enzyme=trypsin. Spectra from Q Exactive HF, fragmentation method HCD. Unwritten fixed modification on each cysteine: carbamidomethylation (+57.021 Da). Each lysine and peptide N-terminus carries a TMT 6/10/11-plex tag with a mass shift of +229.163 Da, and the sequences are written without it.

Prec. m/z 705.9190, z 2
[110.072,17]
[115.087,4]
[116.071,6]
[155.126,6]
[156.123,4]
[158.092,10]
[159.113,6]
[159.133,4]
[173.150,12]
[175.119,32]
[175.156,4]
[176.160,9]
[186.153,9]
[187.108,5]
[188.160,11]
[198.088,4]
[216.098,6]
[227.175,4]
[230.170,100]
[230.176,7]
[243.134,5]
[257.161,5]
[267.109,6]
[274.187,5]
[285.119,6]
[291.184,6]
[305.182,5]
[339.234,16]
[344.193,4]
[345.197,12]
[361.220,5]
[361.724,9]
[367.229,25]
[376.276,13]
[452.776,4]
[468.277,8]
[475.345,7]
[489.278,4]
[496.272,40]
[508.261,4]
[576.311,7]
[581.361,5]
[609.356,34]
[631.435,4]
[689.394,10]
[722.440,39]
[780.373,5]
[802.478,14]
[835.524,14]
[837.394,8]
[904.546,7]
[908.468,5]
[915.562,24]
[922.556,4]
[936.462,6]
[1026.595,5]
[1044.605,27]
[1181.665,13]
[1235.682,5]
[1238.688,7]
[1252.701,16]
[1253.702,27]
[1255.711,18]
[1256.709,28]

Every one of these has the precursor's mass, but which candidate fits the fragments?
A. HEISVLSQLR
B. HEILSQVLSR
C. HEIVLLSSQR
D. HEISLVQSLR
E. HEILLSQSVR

Which one? E, HEILLSQSVR. A count of matched b and y ions gives 7 for A, 10 for B, 7 for C, 7 for D and 16 for E.

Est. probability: 99%
Identified fragments: [(230.170, "whole tag"), (496.272, "b2"), (722.440, "b4"), (609.356, "b3"), (175.119, "y1"), (1044.605, "y9"), (367.229, "b1"), (915.562, "y8"), (110.072, "imm H"), (339.234, "a1"), (802.478, "y7"), (835.524, "b5"), (345.197, "y6^2"), (158.092, "y1-NH3"), (689.394, "y6"), (468.277, "a2"), (904.546, "b6-H2O"), (576.311, "y5"), (159.113, "internal SV-CO"), (216.098, "internal SQ"), (581.361, "a3"), (361.220, "y3"), (243.134, "internal EI"), (257.161, "y2-NH3"), (187.108, "internal SV"), (1026.595, "y9-H2O"), (274.187, "y2"), (922.556, "b6"), (227.175, "internal IL"), (198.088, "internal SQ-H2O"), (489.278, "y4"), (452.776, "b6-H2O^2"), (344.193, "y3-NH3")]